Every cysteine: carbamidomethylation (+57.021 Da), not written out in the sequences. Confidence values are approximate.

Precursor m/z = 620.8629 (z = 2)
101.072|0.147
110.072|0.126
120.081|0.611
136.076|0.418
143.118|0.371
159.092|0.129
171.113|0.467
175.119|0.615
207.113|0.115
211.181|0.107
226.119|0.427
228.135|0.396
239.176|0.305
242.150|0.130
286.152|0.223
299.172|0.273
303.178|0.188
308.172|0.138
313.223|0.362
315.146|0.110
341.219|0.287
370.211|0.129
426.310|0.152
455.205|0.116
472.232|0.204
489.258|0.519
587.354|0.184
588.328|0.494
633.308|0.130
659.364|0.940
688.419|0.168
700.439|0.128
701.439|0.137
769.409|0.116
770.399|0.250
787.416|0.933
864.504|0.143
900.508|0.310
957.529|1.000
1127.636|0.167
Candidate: LGLGLQAVWQR
Confidence in the match: high
PTMs: none; Elemental formula: C57H93N17O14; Calculated monoisotopic mass: 1239.7088 Da; Intensity explained: 71%; Cleavages seen: 10 of 10; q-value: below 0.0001; Protein match: Mitochondrial import receptor subunit tom40 (tom40, P24391); Protein's organism: Neurospora crassa; Neutral mass: 1239.711 Da
Annotated peaks:
175.119,y1
303.178,y2
489.258,y3
588.328,y4
659.364,y5
787.416,y6
900.508,y7
957.529,y8
1127.636,y10
171.113,b2
341.219,b4
286.152,y2-NH3
472.232,y3-NH3
770.399,y6-NH3
143.118,a2
313.223,a4
228.135,internal-GLG
242.150,internal-LQ
299.172,internal-GLQ
315.146,internal-WQ
370.211,internal-GLQA
101.072,immonium Q
159.092,immonium W

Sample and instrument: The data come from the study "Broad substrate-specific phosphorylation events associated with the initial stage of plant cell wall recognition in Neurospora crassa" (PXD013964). Source species: Neurospora crassa. The sample: strain: FGSC 2489; genotype: wild type; medium: Vogel's salts, pre-grown on 2% sucrose; treatment: cellobiose; dose: 0.5%; time: 2 minute. For digestion, trypsin was used. Acquired on Q Exactive.